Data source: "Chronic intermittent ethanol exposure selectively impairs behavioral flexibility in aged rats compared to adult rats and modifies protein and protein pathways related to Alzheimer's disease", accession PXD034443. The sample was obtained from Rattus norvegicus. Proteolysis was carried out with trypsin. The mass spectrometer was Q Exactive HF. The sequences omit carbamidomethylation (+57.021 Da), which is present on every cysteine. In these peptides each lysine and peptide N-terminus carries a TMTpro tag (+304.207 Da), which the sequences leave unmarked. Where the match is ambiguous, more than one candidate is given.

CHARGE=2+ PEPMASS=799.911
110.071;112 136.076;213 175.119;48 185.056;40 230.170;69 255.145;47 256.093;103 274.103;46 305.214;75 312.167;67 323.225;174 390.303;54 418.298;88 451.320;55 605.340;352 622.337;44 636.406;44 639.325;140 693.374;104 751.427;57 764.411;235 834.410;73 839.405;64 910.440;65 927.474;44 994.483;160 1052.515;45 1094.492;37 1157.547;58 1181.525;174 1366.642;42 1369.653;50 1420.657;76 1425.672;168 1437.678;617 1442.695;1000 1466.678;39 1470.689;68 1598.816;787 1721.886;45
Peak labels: 1598.816 precursor, 605.340 y5, 136.076 Imm-Y, 1181.525 y10, 994.483 b6, 418.298 b1, 305.214 intact tag, 834.410 y7, 312.167 y3-NH3, 1157.547 b7, 390.303 a1, 175.119 y1, 255.145 y2-NH3, 1094.492 y9
Candidate: ISMENDYLGPR
Reliability: 0.99
Lower-ranked matches: none in contention
Modified residues: only the fixed ones; Matched intensity: 39%; Precursor neutral mass: 1597.807 Da; Order not shown by the fragments: M3-E4, N5-D6, L8-P10